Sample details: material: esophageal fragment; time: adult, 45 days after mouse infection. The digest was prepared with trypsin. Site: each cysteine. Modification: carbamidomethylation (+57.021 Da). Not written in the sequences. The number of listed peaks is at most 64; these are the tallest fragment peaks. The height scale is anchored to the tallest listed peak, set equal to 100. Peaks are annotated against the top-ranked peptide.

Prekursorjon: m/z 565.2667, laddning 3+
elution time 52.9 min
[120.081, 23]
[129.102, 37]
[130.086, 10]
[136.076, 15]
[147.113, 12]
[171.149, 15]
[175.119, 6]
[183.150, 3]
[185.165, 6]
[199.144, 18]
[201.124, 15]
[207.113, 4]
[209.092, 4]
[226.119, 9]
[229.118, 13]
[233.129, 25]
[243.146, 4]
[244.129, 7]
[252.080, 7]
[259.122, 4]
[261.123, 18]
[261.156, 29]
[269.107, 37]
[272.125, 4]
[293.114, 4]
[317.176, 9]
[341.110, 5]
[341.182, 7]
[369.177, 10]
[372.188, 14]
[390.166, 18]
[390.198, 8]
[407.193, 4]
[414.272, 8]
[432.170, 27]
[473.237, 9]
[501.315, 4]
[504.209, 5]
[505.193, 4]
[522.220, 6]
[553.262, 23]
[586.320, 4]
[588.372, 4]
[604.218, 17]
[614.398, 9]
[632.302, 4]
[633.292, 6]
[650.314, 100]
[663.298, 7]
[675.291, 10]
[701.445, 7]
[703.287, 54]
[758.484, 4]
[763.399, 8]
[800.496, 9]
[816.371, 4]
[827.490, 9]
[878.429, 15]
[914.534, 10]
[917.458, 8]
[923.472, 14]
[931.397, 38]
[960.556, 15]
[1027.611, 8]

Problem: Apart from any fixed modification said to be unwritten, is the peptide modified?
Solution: Yes, report deamidation on N4.

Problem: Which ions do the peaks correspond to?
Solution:
mz,ion
147.113,y1+ +K
261.156,y2+ +N
390.198,y3+ +E
553.262,y4+ +Y
650.314,y5+ +P
763.399,y6+ +L
878.429,y7+ +D
269.107,b2+ +MH
432.170,b3+ +Y
604.218,b5+ +N(deam)G
703.287,b6+ +V
816.371,b7+ +L
931.397,b8+ +D
129.102,y1-H2O+
130.086,y1-NH3+
243.146,y2-H2O+
244.129,y2-NH3+
372.188,y3-H2O+
632.302,y5-H2O+
633.292,y5-NH3+
675.291,a6+
201.124,internal LD-CO
229.118,internal LD
233.129,internal PY-CO
261.123,internal PY
272.125,internal N(deam)GV
293.114,internal YE
390.166,internal PYE
504.209,internal PYEN
136.076,immonium Y

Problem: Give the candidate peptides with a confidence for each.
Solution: MHYN(deam)GVLDLPYENK 0.95